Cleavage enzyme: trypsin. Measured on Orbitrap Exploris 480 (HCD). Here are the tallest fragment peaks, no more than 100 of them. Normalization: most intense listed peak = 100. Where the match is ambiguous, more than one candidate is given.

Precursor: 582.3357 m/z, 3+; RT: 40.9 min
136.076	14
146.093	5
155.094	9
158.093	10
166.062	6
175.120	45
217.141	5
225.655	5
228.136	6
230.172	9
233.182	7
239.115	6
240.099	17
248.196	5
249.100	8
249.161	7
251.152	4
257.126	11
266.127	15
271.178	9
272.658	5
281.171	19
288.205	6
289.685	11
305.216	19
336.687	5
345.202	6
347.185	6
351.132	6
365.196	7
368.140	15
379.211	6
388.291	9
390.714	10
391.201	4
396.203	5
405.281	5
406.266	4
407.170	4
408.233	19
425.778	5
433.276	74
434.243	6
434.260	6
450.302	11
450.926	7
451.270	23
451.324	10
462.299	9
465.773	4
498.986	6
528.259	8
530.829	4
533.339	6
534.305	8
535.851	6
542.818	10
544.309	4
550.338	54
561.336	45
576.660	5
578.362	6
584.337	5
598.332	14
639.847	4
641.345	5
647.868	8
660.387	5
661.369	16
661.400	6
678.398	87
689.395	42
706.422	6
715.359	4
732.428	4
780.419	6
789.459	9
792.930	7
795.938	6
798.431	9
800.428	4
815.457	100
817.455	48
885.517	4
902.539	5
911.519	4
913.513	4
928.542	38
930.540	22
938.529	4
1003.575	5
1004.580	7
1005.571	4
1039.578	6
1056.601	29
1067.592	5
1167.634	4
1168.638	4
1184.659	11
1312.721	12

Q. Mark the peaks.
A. 175.120 y1 +R, 288.205 y2 +I, 451.270 y3 +Y, 550.338 y4 +V, 678.398 y5 +Q, 815.457 y6 +H, 408.233 y6²⁺, 928.542 y7 +L, 1056.601 y8 +Q, 1184.659 y9 +Q, 1312.721 y10 +Q, 433.276 b1 +[TMTpro]-Q, 561.336 b2 +Q, 689.395 b3 +Q, 817.455 b4 +Q, 930.540 b5 +L, 1067.592 b6 +H, 534.305 b6²⁺, 598.332 b7²⁺ +Q, 647.868 b8²⁺ +V, 158.093 y1-NH3, 271.178 y2-NH3, 434.243 y3-NH3, 661.369 y5-NH3, 798.431 y6-NH3, 911.519 y7-NH3, 1039.578 y8-NH3, 1167.634 y9-NH3, 544.309 b2-NH3, 800.428 b4-NH3, 913.513 b5-NH3, 405.281 a1, 533.339 a2, 661.400 a3, 789.459 a4, 902.539 a5, 576.660 parent-NH3³⁺, 228.136 QV internal, 251.152 LH internal, 257.126 QQ internal, 266.127 HQ internal, 365.196 HQV internal, 379.211 QLH internal, 391.201 QVY internal, 528.259 HQVY internal, 136.076 immonium Y, 305.216 tag ion, 1168.638 y9-NH3 13C

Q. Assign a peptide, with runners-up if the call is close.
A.
* [TMTpro]-QQQQLHQVYIR [99%]